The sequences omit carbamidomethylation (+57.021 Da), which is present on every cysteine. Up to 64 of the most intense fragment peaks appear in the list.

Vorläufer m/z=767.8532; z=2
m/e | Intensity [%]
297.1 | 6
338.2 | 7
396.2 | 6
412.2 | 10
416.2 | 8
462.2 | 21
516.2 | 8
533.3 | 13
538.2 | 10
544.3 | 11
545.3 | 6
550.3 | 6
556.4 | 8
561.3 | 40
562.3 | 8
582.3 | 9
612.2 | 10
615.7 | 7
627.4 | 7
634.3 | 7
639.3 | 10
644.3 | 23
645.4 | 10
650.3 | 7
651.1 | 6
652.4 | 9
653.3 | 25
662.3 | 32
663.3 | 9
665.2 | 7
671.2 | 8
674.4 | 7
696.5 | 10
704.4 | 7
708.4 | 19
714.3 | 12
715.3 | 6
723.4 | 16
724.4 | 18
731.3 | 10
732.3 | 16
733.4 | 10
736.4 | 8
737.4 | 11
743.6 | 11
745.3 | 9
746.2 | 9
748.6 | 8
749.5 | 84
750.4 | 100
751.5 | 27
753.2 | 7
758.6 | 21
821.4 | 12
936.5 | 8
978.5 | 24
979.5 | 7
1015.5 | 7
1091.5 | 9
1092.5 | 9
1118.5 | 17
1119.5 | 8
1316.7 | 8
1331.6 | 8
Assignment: LGQGDKDAPDYEAR (prob. 90%)
Modified residues: none
Intensity explained: 26%
Bonds covered: 5 of 13
From protein: Acyl-CoA dehydrogenase (MXAN_5616, Q1D0R8)
Position in protein: 338-351
Measured neutral mass: 1533.692 Da
Residues the ladder does not order: L1-K6, Y11-R14
Fragment assignments: 338.2 (b4-H2O) | 538.2 (y4) | 582.3 (b6-NH3) | 653.3 (y5) | 714.3 (b7) | 715.3 (b7 M+1) | 732.3 (y6-H2O) | 750.4 (y6) | 751.5 (y6 M+1) | 821.4 (y7) | 936.5 (y8)

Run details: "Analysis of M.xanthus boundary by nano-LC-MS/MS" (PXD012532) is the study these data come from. The specimen is from Myxococcus xanthus DK 1622. Proteomics of Myxococcus xanthus colony boundaries formed between wild-type DK1622 and the incompatible immunity mutant ΔMXAN_0049 on agar plates. Cells from the boundary zone are compared with cells from non-boundary interaction zones (DK1622 against DK1622 and ΔMXAN_0049 against ΔMXAN_0049), with three biological replicates each. Colony cells at interaction zone scraped from CTT agar, sonicated in PBS, reduced/alkylated, filter desalted, trypsin in-solution digest, ZipTip C18; nano-LC C18 (Reprosil) 120 min gradient, LTQ Orbitrap Velos Pro, DDA top10 CID. Recorded for this sample: strain: DK1622; material: colony cells from interaction zone; medium: CTT agar (1.5%); pairing: wild type with wild type (non-boundary); genotype: wild type. Enzyme used for proteolysis: trypsin. Fragmentation by CID; spectra measured on LTQ Orbitrap Velos. Fragment masses are of low resolution, good to about 0.5 m/z.